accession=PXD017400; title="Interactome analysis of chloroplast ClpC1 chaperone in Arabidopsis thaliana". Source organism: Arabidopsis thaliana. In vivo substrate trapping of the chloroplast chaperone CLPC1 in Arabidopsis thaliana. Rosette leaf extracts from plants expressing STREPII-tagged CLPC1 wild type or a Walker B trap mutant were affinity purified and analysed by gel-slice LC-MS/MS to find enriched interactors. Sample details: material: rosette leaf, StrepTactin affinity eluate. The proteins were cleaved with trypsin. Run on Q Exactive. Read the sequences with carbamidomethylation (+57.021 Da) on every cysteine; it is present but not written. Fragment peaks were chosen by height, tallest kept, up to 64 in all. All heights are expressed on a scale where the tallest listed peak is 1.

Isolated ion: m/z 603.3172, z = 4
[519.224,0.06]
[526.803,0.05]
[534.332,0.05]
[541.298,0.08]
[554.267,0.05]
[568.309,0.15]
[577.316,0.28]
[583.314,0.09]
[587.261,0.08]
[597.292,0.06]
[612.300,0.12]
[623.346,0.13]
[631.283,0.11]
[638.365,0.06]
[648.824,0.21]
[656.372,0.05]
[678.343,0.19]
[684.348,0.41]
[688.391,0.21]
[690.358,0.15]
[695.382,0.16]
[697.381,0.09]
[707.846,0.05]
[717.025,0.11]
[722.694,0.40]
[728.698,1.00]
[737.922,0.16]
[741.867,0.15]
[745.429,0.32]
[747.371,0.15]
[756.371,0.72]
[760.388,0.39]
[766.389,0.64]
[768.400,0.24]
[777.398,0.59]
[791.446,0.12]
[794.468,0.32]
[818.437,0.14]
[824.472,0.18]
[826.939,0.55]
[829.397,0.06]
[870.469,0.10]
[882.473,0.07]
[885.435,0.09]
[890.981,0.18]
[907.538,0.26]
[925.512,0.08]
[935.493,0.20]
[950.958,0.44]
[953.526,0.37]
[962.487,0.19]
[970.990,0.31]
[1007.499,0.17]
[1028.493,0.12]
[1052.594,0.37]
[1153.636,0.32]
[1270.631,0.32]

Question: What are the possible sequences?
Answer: ILDQCKVGDEVTVEVLRGDHK
Chance of being right: 99%

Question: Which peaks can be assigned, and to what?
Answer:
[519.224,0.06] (n/a)
[526.803,0.05] (y9++)
[534.332,0.05] (n/a)
[541.298,0.08] (n/a)
[554.267,0.05] (n/a)
[568.309,0.15] (y10-H2O++)
[577.316,0.28] (y10++)
[583.314,0.09] (n/a)
[587.261,0.08] (n/a)
[597.292,0.06] (n/a)
[612.300,0.12] (n/a)
[623.346,0.13] (n/a)
[631.283,0.11] (n/a)
[638.365,0.06] (n/a)
[648.824,0.21] (n/a)
[656.372,0.05] (n/a)
[678.343,0.19] (n/a)
[684.348,0.41] (n/a)
[688.391,0.21] (n/a)
[690.358,0.15] (y18+++)
[695.382,0.16] (n/a)
[697.381,0.09] (n/a)
[707.846,0.05] (n/a)
[717.025,0.11] (n/a)
[722.694,0.40] (n/a)
[728.698,1.00] (y19+++)
[737.922,0.16] (n/a)
[741.867,0.15] (n/a)
[745.429,0.32] (n/a)
[747.371,0.15] (n/a)
[756.371,0.72] (n/a)
[760.388,0.39] (n/a)
[766.389,0.64] (y20+++)
[768.400,0.24] (y14-H2O++)
[777.398,0.59] (y14++)
[791.446,0.12] (n/a)
[794.468,0.32] (n/a)
[818.437,0.14] (y15-NH3++)
[824.472,0.18] (y7)
[826.939,0.55] (y15++)
[829.397,0.06] (n/a)
[870.469,0.10] (n/a)
[882.473,0.07] (y16-NH3++)
[885.435,0.09] (n/a)
[890.981,0.18] (y16++)
[907.538,0.26] (n/a)
[925.512,0.08] (n/a)
[935.493,0.20] (y8-H2O)
[950.958,0.44] (n/a)
[953.526,0.37] (y8)
[962.487,0.19] (y17-NH3++)
[970.990,0.31] (y17++)
[1007.499,0.17] (n/a)
[1028.493,0.12] (n/a)
[1052.594,0.37] (y9)
[1153.636,0.32] (y10)
[1270.631,0.32] (n/a)